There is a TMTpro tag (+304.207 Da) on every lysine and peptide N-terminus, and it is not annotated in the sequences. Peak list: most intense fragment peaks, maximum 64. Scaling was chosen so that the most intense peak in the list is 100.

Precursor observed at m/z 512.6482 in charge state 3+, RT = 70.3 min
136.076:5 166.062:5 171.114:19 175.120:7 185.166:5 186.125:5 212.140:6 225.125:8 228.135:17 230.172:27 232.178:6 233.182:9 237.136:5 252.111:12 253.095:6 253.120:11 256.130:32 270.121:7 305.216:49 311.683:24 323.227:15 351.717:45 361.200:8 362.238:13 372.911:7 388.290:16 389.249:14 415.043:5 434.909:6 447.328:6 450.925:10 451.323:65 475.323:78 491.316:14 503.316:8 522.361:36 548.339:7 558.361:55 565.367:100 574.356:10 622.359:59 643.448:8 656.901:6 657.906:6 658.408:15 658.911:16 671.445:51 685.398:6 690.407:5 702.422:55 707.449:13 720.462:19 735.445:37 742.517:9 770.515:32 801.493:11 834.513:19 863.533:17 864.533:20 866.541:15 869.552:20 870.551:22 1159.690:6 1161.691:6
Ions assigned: 565.367 (y2); 475.323 (b2); 451.323 (y1); 622.359 (b3); 558.361 (b3-CH4SO); 702.422 (y3); 671.445 (b4-CH4SO); 305.216 (intact tag); 351.717 (y3++); 735.445 (b4); 770.515 (b5-CH4SO); 834.513 (b5); 491.316 (p-CH4SO+++); 362.238 (b1); 707.449 (a4); 801.493 (y4); 548.339 (y2-NH3); 447.328 (a2); 685.398 (y3-NH3)
Call: GLM(+15.99)LVHNK, 99%
Molecular formula: C56[13C]14H120N14[15N]4O17S
Precursor error: +5.0 ppm
Matched intensity: 57%
Bonds covered: 7 of 7
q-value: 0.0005
Taxon: Mus musculus
Order taken from the database: none

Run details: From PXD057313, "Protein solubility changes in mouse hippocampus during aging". Biological source: Mus musculus. Conditions of this sample: run type: fraction series; material: hippocampus; fraction: 15. The sample was digested using trypsin. Mass spectrometer: Orbitrap Exploris 480. Fragmentation method: HCD.